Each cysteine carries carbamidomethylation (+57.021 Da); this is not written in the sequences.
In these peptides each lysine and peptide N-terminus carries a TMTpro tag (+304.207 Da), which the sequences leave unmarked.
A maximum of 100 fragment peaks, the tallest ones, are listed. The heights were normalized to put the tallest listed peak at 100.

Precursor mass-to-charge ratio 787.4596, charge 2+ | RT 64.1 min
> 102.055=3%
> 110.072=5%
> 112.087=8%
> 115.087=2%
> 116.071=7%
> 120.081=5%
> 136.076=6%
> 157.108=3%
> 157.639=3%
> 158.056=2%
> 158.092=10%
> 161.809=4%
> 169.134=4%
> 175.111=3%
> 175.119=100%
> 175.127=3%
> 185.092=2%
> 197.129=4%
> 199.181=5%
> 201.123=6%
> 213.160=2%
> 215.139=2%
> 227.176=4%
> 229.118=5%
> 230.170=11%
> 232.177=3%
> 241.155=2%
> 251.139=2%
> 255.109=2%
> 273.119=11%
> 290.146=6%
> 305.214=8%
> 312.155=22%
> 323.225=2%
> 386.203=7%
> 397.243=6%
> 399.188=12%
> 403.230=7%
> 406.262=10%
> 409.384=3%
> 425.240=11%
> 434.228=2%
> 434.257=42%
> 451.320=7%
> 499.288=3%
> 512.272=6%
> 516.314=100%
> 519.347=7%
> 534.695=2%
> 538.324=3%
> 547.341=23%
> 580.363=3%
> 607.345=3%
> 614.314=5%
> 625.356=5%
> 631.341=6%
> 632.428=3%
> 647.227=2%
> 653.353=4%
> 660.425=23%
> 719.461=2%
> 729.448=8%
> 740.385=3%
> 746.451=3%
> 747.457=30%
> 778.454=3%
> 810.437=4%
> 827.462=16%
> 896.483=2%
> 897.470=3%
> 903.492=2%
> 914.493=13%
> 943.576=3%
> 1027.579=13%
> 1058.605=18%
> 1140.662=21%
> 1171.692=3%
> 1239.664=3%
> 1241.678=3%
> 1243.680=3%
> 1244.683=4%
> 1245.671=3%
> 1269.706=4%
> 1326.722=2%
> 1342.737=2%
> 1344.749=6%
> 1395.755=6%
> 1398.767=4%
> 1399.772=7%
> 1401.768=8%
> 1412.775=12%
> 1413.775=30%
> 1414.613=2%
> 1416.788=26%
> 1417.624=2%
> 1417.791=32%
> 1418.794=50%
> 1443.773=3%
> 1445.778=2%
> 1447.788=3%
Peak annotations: 175.119: y1 | 516.314: y4 | 434.257: b1 | 747.457: b4 | 547.341: b2 | 660.425: b3 | 312.155: PVD internal | 1140.662: y10 | 1058.605: b7 | 827.462: y7 | 914.493: y8 | 1027.579: y9 | 399.188: SPVD internal | 425.240: PVDI internal | 273.119: y2-NH3 | 406.262: a1 | 158.092: y1-NH3 | 729.448: b4-H2O | 112.087: R-NH3 immonium | 305.214: tag ion | 403.230: y3 | 519.347: a2 | 386.203: y3-NH3 | 290.146: y2 | 201.123: LS internal | 397.243: LSPV internal | 631.341: y5 | 614.314: y5-NH3 | 229.118: DI internal | 199.181: IL-CO internal | 653.353: PVDIID internal | 197.129: PV internal | 169.134: PV-CO internal | 810.437: y7-NH3 | 227.176: IL internal | 1171.692: b8 | 778.454: precursor-H2O++ | 897.470: y8-NH3 | 538.324: PVDII internal | 943.576: b6 | 102.055: E immonium | 499.288: y4-NH3 | 157.108: y1-H2O | 632.428: a3 | 185.092: SP internal | 896.483: y8-H2O | 719.461: a4
Match: EILSPVDIIDR
Assignment confidence: very strong
Theoretical neutral mass: 1572.9048 Da; Mass error: -0.1 ppm; Intensity explained: 65%; Protein: Phospholipid phosphatase 3 (PLPP3, O14495); Residues: 294-304; Organism: Homo sapiens

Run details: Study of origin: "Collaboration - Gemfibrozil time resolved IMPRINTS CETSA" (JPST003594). The sample is from Homo sapiens. Recorded for this sample: strain: PC3; fraction: 7. Proteins were subjected to digestion with trypsin. The instrument was Q Exactive, and the fragmentation method was HCD.